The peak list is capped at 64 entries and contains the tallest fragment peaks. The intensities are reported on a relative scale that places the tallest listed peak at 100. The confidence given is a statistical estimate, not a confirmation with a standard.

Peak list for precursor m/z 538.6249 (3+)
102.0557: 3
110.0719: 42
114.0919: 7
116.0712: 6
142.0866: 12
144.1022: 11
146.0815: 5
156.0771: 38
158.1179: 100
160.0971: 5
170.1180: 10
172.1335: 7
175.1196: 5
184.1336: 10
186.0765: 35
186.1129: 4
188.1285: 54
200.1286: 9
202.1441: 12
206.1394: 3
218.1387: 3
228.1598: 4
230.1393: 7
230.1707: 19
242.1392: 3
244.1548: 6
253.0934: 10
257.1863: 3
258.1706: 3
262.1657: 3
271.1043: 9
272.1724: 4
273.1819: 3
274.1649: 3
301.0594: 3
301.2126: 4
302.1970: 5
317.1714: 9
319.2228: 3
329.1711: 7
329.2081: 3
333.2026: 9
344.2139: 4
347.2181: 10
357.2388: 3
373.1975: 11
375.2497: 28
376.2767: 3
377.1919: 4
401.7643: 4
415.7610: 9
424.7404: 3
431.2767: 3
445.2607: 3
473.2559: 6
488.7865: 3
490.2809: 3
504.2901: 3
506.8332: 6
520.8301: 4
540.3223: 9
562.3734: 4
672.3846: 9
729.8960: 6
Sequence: (+229.16)-NEK(+229.16)PLTSDDH
Estimated confidence: 0.98
Monoisotopic mass: 1612.8462 Da; Error: +4.1 ppm; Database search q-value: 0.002
Fragment assignments: 102.0557 [immonium E], 110.0719 [immonium H], 156.0771 [y1], 230.1707 [whole tag], 253.0934 [y2-H2O], 271.1043 [y2], 344.2139 [b1], 415.7610 [b3++], 445.2607 [a2], 473.2559 [b2], 520.8301 [b5++], 672.3846 [b8++], 729.8960 [b9++]

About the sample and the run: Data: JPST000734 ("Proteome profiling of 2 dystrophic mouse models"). Source species: Mus musculus. Sample conditions: strain: C57BL/6 background; material: tibialis anterior muscle; health: mixed: healthy and Duchenne muscular dystrophy models; time: 16 weeks of age; multiplexed genotypes: wild type, mdx, mdx52 (3 mice each); fraction: IEF fraction 44. The protease here was trypsin. Fragment spectra were generated by HCD and measured on Q Exactive.